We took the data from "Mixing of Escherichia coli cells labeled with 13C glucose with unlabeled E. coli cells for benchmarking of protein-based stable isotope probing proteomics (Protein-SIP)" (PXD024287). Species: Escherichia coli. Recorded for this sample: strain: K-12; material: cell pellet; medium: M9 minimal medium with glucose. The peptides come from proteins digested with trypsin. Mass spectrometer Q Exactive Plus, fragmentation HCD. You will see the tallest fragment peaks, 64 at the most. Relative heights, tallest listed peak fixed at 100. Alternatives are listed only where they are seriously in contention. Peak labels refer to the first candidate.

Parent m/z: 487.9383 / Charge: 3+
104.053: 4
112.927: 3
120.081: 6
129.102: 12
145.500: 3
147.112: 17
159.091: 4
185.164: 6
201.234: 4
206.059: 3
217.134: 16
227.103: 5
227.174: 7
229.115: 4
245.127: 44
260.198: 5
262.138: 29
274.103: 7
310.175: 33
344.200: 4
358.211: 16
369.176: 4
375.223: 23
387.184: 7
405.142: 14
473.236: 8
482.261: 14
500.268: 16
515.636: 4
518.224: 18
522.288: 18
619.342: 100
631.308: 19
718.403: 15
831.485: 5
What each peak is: 147.112 is y1 +K | 262.138 is y2 +D | 375.223 is y3 +I | 522.288 is y4 +F | 619.342 is y5 +P | 310.175 is y5^2 | 718.403 is y6 +V | 831.485 is y7 +I | 405.142 is b4 | 518.224 is b5 +L | 631.308 is b6 +L | 129.102 is y1-H2O | 482.261 is parent-NH3^3 | 217.134 is internal-PF-CO | 227.174 is internal-LL | 245.127 is internal-PF | 274.103 is internal-SAD | 358.211 is internal-PFI | 387.184 is internal-SADL | 473.236 is internal-PFID | 104.053 is immonium M | 120.081 is immonium F
Peptide candidates:
  MSADLLIVPFIDK - 0.99
Molecular formula: C68H112N14O19S | Share of listed intensity explained: 87% | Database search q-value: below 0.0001 | Protein match: Universal stress protein D (uspD, P0AAB8) | Protein's organism: Escherichia coli | Neutral mass: 1460.793 Da